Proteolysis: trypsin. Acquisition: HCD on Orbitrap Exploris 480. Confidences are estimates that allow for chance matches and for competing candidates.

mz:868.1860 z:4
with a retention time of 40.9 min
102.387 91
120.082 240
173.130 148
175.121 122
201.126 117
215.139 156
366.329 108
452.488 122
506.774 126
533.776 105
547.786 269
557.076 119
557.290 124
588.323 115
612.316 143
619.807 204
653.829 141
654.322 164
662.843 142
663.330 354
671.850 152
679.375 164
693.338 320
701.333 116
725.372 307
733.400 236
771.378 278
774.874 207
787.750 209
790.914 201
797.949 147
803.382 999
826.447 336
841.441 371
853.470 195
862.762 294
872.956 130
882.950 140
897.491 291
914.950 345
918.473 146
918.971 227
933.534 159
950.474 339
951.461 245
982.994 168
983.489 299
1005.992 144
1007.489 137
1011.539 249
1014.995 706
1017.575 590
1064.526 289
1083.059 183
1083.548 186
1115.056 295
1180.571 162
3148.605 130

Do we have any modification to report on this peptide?
Yes. Mods: oxidation on M16.

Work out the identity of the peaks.
120.082 is imm. F | 173.130 is int(TV-CO) | 175.121 is y1 | 201.126 is int(TV) | 215.139 is b2 | 547.786 is b10-H2O++ | 588.323 is y5 | 612.316 is b11-H2O++ | 662.843 is b12-H2O++ | 663.330 is b12-NH3++ | 671.850 is b12++ | 679.375 is b6 | 725.372 is y6 | 733.400 is y13++ | 790.914 is y14++ | 826.447 is b7 | 841.441 is y15++ | 853.470 is y7 | 882.950 is y16-CH4SO++ | 897.491 is b8 | 914.950 is y16++ | 918.473 is y17-CH4SO++ | 918.971 is y17-CH4SO++ iso1 | 950.474 is y17++ | 982.994 is y18-CH4SO++ | 983.489 is y18-CH4SO++ iso1 | 1005.992 is y18-H2O++ | 1011.539 is b9 | 1014.995 is y18++ | 1064.526 is y19++ | 1083.059 is y20-CH4SO++ | 1115.056 is y20++

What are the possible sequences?
TIVHDLFANTETVEAM[+15.9949]TDEALDALKHGEVQR, probability 0.99